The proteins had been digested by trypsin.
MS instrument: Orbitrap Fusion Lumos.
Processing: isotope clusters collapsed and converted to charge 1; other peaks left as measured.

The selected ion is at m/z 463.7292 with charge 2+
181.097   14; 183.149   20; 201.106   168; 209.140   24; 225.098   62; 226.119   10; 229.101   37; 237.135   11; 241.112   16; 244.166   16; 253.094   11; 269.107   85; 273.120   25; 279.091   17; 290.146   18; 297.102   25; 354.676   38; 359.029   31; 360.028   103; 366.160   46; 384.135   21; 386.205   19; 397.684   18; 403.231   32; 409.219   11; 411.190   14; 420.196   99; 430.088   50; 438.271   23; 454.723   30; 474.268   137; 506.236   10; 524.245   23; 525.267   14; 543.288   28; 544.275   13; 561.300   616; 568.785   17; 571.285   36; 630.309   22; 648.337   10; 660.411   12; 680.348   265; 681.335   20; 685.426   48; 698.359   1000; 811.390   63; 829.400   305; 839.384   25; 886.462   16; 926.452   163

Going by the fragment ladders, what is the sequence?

The neutral mass of the precursor (m/z 463.7292, 2+) is 925.444 Da.

Reading from the C-terminal end, the y series starts at water plus a proton (19.018):
y2 290.146: +271.128 = a gap that could be D + R
y3 403.231: +113.085 = L/I
y4 474.268: +71.037 = A
y5 561.300: +87.032 = S
y6 698.359: +137.059 = H
y7 829.400: +131.041 = M
From the last y ion up to MH+: 97.05 = P

The b series is read from the N-terminus and starts from a proton (1.007):
b2 229.101: +228.094 = a gap that could be D + L/I, or E + V, or M + P, or N + N
b3 366.160: +137.059 = H

Result: PMHSAL[271.128 Da], incomplete where a mass is shown. Leu and Ile weigh the same, so both are written L.

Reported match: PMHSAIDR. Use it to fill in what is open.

271.128 = DR (calculated 271.128)
Its calculated mass is 925.444 Da, and the precursor gives 925.444.

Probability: 99%
Fragment annotation:
201.106,a2
225.098,internal HS
229.101,b2
241.112,internal MH-CO
269.107,internal MH
273.120,y2-NH3
290.146,y2
366.160,b3
386.205,y3-NH3
403.231,y3
409.219,internal HSAI
454.723,precursor-H2O^2+
474.268,y4
543.288,y5-H2O
544.275,y5-NH3
561.300,y5
680.348,y6-H2O
681.335,y6-NH3
698.359,y6
811.390,y7-H2O
829.400,y7
926.452,precursor